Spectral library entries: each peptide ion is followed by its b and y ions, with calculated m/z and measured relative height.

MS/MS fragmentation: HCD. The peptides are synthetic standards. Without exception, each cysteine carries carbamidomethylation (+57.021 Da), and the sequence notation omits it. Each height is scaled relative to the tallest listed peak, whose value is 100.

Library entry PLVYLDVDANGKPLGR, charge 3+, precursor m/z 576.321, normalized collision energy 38
1417.743   3 = y13, 1254.680   10 = y12, 1141.596   27 = y11, 1026.569   15 = y10, 927.501   34 = y9,
915.482   2 = b8, 812.474   28 = y8, 758.910   4 = y14^2, 741.437   16 = y7, 709.375   9 = y13^2,
701.387   7 = b6, 627.844   13 = y12^2, 627.394   22 = y6, 586.360   2 = b5, 571.302   12 = y11^2,
570.372   7 = y5, 513.788   14 = y10^2, 473.276   4 = b4, 464.254   9 = y9^2, 442.277   85 = y4,
406.741   8 = y8^2, 345.224   4 = y3, 310.213   28 = b3, 232.140   6 = y2, 211.144   100 = b2,
175.119   19 = y1

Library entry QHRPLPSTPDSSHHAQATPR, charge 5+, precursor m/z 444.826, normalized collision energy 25
780.411   15 = y7, 746.350   5 = y14^2, 652.323   91 = b12^2, 652.311   91 = y12^2, 643.352   28 = y6,
632.363   7 = b5, 603.784   72 = y11^2, 572.315   16 = y5, 565.291   12 = b10^2, 546.271   78 = y10^2,
530.254   38 = y15^3, 502.755   29 = y9^2, 468.892   4 = y13^3, 459.251   56 = b8^2, 459.239   56 = y8^2,
444.257   58 = y4, 435.209   100 = y12^3, 408.727   13 = b7^2, 406.207   4 = b11^3, 390.709   32 = y7^2,
373.219   17 = y3, 364.516   42 = y10^3, 316.685   4 = b5^2, 272.172   43 = y2, 175.119   5 = y1

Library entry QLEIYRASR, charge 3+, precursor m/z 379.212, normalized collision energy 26
652.353   1 = y5, 504.285   19 = y8^2, 481.259   3 = b8^2, 447.743   100 = y7^2, 383.222   53 = y6^2,
371.193   1 = b3, 333.188   7 = y3, 326.680   41 = y5^2, 262.151   2 = y2, 245.148   7 = y4^2,
242.150   1 = b2, 175.119   3 = y1

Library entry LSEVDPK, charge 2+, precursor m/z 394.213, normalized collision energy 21
674.336   59 = y6, 587.304   47 = y5, 544.261   34 = b5, 458.261   6 = y4, 429.234   5 = b4,
330.166   6 = b3, 244.166   100 = y2, 201.123   32 = b2, 147.113   9 = y1

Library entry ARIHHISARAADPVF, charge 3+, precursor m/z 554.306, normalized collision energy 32
1046.563   1 = y10, 933.479   4 = y9, 748.416   18 = b14^2, 698.881   33 = b13^2, 650.355   100 = b12^2,
615.347   4 = b5, 592.842   3 = b11^2, 521.805   3 = b9^2, 478.288   8 = b4, 408.235   1 = b7^2,
364.719   4 = b6^2, 362.207   1 = y3, 341.230   1 = b3, 308.177   9 = b5^2, 265.155   1 = y2,
228.146   1 = b2, 166.086   20 = y1

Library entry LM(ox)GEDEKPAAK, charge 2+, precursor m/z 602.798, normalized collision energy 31
1091.504   4 = y10, 1058.482   3 = b10, 987.445   1 = b9, 944.468   100 = y9, 887.447   7 = y8,
819.355   3 = b7, 758.404   21 = y7, 643.377   15 = y6, 562.218   4 = b5, 546.255   47 = y10^2,
514.335   14 = y5, 472.738   9 = y9^2, 458.708   1 = b8^2, 447.191   5 = b4, 386.240   64 = y4,
379.706   2 = y7^2, 318.148   6 = b3, 289.187   5 = y3, 261.127   35 = b2, 218.150   11 = y2,
147.113   16 = y1

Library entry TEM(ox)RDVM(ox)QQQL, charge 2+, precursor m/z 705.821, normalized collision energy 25
1151.482   51 = b9, 1023.423   36 = b8, 895.365   41 = b7, 748.329   29 = b6, 663.313   9 = y5,
649.261   7 = b5, 640.274   100 = b10^2, 576.245   65 = b9^2, 534.234   8 = b4, 516.278   6 = y4,
512.215   11 = b8^2, 388.219   10 = y3, 260.160   30 = y2, 231.098   9 = b2

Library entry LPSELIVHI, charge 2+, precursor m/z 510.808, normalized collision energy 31
907.525   18 = y8, 889.514   4 = b8, 810.472   52 = y7, 752.455   5 = b7, 723.440   15 = y6,
653.387   5 = b6, 594.397   13 = y5, 540.303   16 = b5, 481.313   10 = y4, 454.266   100 = y8^2,
445.261   7 = b8^2, 427.219   14 = b4, 368.229   21 = y3, 269.161   43 = y2, 211.144   12 = b2,
132.102   10 = y1

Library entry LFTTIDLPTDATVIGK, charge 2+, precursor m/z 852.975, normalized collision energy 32
1444.789   12 = y14, 1343.742   9 = y13, 1242.694   15 = y12, 1129.610   44 = y11, 1014.583   26 = y10,
901.503   100 = b8, 901.499   100 = y9, 588.372   8 = y6, 416.287   11 = y4, 362.207   12 = b3,
317.218   22 = y3, 261.160   45 = b2, 204.134   22 = y2, 147.113   21 = y1

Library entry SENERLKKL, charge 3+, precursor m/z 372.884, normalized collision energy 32
857.448   16 = b7, 786.520   14 = y6, 657.477   14 = y5, 616.269   9 = b5, 515.306   44 = y8^2,
501.376   5 = y4, 493.275   8 = b8^2, 460.167   3 = b4, 450.785   92 = y7^2, 393.763   23 = y6^2,
388.292   11 = y3, 331.125   3 = b3, 329.242   10 = y5^2, 260.197   100 = y2, 217.082   55 = b2,
132.102   43 = y1

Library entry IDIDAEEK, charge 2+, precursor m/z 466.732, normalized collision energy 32
819.373   100 = y7, 704.346   65 = y6, 591.262   45 = y5, 476.235   34 = y4, 405.198   9 = y3,
352.677   1 = y6^2, 276.155   32 = y2, 229.118   43 = b2, 147.113   8 = y1

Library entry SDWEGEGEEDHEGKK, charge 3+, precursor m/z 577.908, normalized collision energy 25
1214.528   1 = y11, 1028.464   2 = y9, 842.400   2 = y7, 822.842   9 = y14^2, 793.305   1 = b14^2,
765.329   95 = y13^2, 713.358   1 = y6, 704.252   1 = b6, 672.289   63 = y12^2, 607.768   100 = y11^2,
598.331   4 = y5, 579.257   6 = y10^2, 575.210   1 = b5, 518.188   9 = b4, 514.736   12 = y9^2,
486.225   1 = y8^2, 461.272   1 = y4, 421.704   1 = y7^2, 389.146   12 = b3, 357.182   1 = y6^2,
332.229   2 = y3, 299.669   1 = y5^2, 203.066   24 = b2, 147.113   2 = y1